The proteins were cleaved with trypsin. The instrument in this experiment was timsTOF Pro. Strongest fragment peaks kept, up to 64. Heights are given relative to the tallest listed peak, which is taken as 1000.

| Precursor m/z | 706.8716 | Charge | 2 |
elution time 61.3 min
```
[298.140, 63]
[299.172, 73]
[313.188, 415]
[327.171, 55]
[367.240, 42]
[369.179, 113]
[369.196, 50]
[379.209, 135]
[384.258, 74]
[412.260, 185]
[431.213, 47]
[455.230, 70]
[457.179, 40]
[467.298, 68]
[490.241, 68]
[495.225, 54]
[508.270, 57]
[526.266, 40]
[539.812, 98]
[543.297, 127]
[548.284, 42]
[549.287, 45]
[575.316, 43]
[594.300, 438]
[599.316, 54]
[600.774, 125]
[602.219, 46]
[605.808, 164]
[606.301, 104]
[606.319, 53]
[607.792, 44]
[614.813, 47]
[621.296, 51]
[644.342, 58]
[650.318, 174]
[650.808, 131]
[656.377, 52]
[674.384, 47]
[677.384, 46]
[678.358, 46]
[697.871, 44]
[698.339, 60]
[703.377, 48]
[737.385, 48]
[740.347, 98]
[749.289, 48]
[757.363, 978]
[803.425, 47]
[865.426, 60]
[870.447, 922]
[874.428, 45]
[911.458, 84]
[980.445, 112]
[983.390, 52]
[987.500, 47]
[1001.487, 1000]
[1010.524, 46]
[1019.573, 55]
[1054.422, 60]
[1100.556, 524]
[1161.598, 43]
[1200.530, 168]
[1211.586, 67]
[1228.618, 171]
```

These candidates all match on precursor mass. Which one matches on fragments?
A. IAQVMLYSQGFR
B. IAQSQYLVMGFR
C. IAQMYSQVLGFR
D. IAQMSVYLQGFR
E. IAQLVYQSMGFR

(A)

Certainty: 0.99
What each peak is:
int AQV 299.172
b3 313.188
y3 379.209
a4 384.258
b4 412.260
y4-NH3 490.241
int MLYS 495.225
b5-NH3 526.266
b5 543.297
y5 594.300
y10-H2O++ 605.808
y10-NH3++ 606.301
y10++ 614.813
b6 656.377
parent-H2O++ 697.871
y6 757.363
y7 870.447
y8 1001.487
y9 1100.556
y10-NH3 1211.586
y10 1228.618